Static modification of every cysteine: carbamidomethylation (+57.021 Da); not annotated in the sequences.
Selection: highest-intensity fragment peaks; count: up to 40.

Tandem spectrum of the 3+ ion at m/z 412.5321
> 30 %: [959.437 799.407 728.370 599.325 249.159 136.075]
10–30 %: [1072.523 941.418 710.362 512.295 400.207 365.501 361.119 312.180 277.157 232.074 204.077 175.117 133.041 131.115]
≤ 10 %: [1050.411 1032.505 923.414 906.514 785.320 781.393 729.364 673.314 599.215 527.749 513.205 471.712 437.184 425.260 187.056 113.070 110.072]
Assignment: YLCAESSLHR - 99%
Theoretical neutral mass: 1234.5765 Da | Precursor mass error: -1.6 ppm | Cleavages seen: 9 of 9 | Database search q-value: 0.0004 | Protein: cinnamoyl-CoA reductase (LOC101497779, A0A1S2XE90) | Taxon: Cicer arietinum | Observed mass: 1234.574 Da | Order taken from the database: none
Peaks accounted for: 110.07 Imm-H, 136.08 Imm-Y, 175.12 y1, 232.07 CA internal, 249.16 a2, 277.16 b2, 312.18 y2, 361.12 CAE internal, 400.21 y7++, 425.26 y3, 437.18 b3, 471.71 y8-NH3++, 512.30 y4, 599.33 y5, 710.36 y6-H2O, 728.37 y6, 781.39 y7-H2O, 799.41 y7, 941.42 y8-H2O, 959.44 y8, 1072.52 y9

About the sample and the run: The sample was prepared from Cicer arietinum. Phosphoproteome study of chickpea seeds across three sequential developmental phases (nutrient synthesis, accumulation and utilization), spanning the photoheterotrophic developing seed to mature and germinating seeds. TiO2-enriched phosphopeptides from each phase were analysed in triplicate. The peptides result from digestion with trypsin. Instrument: TripleTOF 6600.